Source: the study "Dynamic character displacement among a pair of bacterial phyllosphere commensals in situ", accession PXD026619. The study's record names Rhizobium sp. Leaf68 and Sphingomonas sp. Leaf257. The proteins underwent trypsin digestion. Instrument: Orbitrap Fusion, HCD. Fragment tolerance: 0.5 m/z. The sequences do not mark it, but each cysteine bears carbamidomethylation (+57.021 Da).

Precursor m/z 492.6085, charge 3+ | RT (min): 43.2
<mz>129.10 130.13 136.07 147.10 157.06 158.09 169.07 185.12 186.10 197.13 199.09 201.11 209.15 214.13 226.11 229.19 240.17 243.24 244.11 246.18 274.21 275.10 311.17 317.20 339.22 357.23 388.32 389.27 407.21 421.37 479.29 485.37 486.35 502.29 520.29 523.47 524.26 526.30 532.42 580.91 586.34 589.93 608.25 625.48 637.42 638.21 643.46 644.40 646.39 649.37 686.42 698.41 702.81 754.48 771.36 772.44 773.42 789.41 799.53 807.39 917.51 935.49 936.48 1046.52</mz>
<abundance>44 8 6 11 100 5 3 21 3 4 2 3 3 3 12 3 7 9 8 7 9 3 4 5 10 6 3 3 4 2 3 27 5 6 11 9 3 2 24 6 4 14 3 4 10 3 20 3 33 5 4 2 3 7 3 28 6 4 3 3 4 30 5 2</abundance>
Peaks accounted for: {"y1": 147.10, "y2": 246.18, "y3": 317.20, "y4": 388.32, "y5": 485.37, "y5++": 243.24, "y6": 586.34, "y7": 643.46, "y8": 772.44, "y9": 935.49, "y10++": 532.42, "y11++": 589.93, "y12++": 646.39, "y13++": 702.81, "b2": 185.12, "y1-H2O": 129.10, "y2-NH3": 229.19, "y9-H2O": 917.51, "y10-NH3": 1046.52, "y12-H2O++": 637.42, "b6-H2O": 686.42, "a2": 157.06, "y10-H2O++ or b5-H2O": 523.47, "imm(Y)": 136.07, "y5 iso1": 486.35, "y7 iso1": 644.40, "y8 iso1": 773.42, "y9 iso1": 936.48}
Plausible peptides:
* AILDKYEGTPAAVK (99%)
PTMs: none | Share of listed intensity explained: 72% | Residues whose order the peaks leave open: none